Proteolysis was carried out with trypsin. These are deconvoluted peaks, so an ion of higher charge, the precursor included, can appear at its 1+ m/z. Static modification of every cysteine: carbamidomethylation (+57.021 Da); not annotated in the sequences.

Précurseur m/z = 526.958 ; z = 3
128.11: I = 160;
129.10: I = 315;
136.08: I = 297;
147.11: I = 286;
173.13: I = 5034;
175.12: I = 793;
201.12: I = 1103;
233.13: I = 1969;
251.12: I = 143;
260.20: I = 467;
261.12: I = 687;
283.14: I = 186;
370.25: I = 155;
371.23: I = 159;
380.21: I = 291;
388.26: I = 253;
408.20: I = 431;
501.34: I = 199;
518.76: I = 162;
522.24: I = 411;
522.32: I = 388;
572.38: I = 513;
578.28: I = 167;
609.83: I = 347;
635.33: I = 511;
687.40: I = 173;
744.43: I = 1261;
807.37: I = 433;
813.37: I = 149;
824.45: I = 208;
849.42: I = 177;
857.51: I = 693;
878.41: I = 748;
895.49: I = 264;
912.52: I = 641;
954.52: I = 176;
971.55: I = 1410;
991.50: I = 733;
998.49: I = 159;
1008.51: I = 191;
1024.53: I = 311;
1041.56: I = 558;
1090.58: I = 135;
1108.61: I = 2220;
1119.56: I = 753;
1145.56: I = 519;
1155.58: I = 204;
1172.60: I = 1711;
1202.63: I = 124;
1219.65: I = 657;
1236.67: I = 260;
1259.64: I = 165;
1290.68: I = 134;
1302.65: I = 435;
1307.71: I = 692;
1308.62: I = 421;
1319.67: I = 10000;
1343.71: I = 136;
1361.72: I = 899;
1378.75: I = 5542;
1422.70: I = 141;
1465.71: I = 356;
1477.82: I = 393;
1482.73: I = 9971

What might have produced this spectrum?
TVAAQHNLGDALQLK
Probability: 99%
Other candidates: none in contention

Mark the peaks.
| m/z | ion |
|---|---|
| 147.11 | y1 |
| 260.20 | y2 |
| 388.26 | y3 |
| 501.34 | y4 |
| 572.38 | y5 |
| 687.40 | y6 |
| 744.43 | y7 |
| 857.51 | y8 |
| 971.55 | y9 |
| 1108.61 | y10 |
| 1236.67 | y11 |
| 1307.71 | y12 |
| 1378.75 | y13 |
| 1477.82 | y14 |
| 201.12 | b2 |
| 1319.67 | b13 |
| 129.10 | y1-H2O |
| 370.25 | y3-H2O |
| 371.23 | y3-NH3 |
| 954.52 | y9-NH3 |
| 1219.65 | y11-NH3 |
| 609.83 | y11-H2O^2 |
| 1290.68 | y12-NH3 |
| 1361.72 | y13-NH3 |
| 1302.65 | b13-NH3 |
| 173.13 | a2 |
| 408.20 | AAQH internal |